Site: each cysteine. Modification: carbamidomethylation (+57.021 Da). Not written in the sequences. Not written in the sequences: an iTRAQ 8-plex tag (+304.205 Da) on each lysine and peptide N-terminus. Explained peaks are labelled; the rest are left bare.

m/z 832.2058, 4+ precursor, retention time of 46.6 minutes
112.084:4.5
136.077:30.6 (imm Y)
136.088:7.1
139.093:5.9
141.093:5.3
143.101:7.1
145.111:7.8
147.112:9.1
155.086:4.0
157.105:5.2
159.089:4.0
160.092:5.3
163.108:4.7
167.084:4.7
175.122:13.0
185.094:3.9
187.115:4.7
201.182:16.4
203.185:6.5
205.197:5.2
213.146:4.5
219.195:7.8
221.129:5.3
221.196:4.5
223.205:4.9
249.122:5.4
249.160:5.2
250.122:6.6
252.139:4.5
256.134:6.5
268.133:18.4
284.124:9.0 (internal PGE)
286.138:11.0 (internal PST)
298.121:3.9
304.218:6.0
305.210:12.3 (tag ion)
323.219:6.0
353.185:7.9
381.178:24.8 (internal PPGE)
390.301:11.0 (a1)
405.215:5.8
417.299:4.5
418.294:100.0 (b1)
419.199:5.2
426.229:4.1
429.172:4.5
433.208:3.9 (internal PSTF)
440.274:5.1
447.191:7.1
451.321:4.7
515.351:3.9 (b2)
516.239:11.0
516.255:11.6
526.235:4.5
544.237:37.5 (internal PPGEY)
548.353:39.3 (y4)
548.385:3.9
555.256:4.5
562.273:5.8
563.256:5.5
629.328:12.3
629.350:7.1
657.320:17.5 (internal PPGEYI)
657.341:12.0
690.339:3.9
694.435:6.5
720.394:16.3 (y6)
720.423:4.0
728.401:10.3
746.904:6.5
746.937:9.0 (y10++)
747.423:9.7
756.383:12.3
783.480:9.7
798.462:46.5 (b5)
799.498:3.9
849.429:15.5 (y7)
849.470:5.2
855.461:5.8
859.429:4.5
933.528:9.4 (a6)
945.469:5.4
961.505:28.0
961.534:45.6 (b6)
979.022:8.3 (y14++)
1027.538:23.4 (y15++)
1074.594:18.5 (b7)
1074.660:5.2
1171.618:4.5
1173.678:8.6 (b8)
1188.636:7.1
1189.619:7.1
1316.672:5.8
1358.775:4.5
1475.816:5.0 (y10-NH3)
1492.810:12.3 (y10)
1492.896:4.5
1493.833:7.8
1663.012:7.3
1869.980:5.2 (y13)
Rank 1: LPPGEYIVVPSTFEPNKEGDFLLR
Posterior probability: 0.99
Modifications: only the fixed ones
Calculated mass: 3324.8219 Da
Precursor mass error: -8.4 ppm
Matched intensity: 51%
Bonds covered: 13 of 23

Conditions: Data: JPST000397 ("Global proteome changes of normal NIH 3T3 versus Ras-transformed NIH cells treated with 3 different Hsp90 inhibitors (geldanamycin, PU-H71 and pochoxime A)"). The analysed material came from Mus musculus. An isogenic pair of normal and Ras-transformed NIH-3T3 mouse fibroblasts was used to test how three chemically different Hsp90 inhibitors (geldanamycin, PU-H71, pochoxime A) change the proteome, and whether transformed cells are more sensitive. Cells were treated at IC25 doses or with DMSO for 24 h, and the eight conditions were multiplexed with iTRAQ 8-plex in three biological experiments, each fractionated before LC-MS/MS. Digestion of the proteins employed trypsin. For these measurements the instrument was TripleTOF 5600.